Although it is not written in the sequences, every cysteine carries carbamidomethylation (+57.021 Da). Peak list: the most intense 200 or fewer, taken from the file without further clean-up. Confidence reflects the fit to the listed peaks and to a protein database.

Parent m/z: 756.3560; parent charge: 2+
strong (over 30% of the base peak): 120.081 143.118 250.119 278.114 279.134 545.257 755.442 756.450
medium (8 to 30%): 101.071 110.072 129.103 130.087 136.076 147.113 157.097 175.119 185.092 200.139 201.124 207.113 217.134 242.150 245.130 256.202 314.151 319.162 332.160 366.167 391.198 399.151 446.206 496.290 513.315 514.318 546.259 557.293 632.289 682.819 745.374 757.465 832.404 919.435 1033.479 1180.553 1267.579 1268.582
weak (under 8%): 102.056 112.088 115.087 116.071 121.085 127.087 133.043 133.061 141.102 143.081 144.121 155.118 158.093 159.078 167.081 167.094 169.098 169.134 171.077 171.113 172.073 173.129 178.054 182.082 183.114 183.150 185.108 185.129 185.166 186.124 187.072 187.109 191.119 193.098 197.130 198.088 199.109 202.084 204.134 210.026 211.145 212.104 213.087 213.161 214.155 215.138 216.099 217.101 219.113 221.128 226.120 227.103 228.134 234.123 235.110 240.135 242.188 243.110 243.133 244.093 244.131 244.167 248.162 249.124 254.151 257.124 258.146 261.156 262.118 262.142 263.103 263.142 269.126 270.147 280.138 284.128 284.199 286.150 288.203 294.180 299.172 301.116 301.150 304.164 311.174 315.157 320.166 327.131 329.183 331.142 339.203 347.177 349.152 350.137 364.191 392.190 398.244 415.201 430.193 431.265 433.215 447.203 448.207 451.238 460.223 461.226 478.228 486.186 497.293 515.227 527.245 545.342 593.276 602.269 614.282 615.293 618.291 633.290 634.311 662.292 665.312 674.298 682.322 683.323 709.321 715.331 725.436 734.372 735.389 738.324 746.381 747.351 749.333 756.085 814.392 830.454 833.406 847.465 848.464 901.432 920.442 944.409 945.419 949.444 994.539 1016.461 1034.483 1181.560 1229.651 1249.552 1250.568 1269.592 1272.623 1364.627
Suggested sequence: FPSFNSSLSPEGDK
Estimated probability: 99%
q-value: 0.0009
Protein match: Acetyltransferase component of pyruvate dehydrogenase complex (A1507_04540, A0A177MW57)
Protein positions: 281-294
Neutral mass: 1510.697 Da
Stretches of unproven order: none
Peak labels: y1 at 147.113; y2 at 262.142; y3 at 319.162; y4 at 448.207; y5 at 545.257; y6 at 632.289; y7 at 745.374; y8 at 832.404; y9 at 919.435; y9²⁺ at 460.223; y10 at 1033.479; y11 at 1180.553; y12 at 1267.579; y13 at 1364.627; y13²⁺ at 682.819; b2 at 245.130; b3 at 332.160; b5 at 593.276; b12 at 1250.568; y1-H2O at 129.103; y1-NH3 at 130.087; y2-H2O at 244.131; y3-H2O at 301.150; y4-H2O at 430.193; y5-H2O at 527.245; y6-H2O at 614.282; y8-H2O at 814.392; y9-H2O at 901.432; y10-NH3 at 1016.461; b3-H2O at 314.151; b6-H2O at 662.292; b9-H2O at 949.444; a2 at 217.134; a3 at 304.164; parent-H2O²⁺ at 747.351; internal SFN-H2O at 331.142; internal SFN at 349.152; internal PEGD at 399.151; internal PSFN at 446.206; imm E at 102.056; imm F at 120.081; imm F iso1 at 121.085; b3-H2O iso1 at 315.157; y3 iso1 at 320.166; y5 iso1 at 546.259; y6 iso1 at 633.290; y13²⁺ iso1 at 683.323; y7 iso1 at 746.381; y8 iso1 at 833.406; y9 iso1 at 920.442; y10 iso1 at 1034.483; y11 iso1 at 1181.560; y12 iso1 at 1268.582; y12 iso2 at 1269.592

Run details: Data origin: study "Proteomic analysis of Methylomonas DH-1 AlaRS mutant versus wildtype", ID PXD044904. Species of origin: Methylomonas sp. Conditions of this sample: strain: DH-1; material: cells; medium: nitrate mineral salts medium with 20% methane. Digestion was done with trypsin. Fragmentation by HCD; spectra measured on Q Exactive Plus.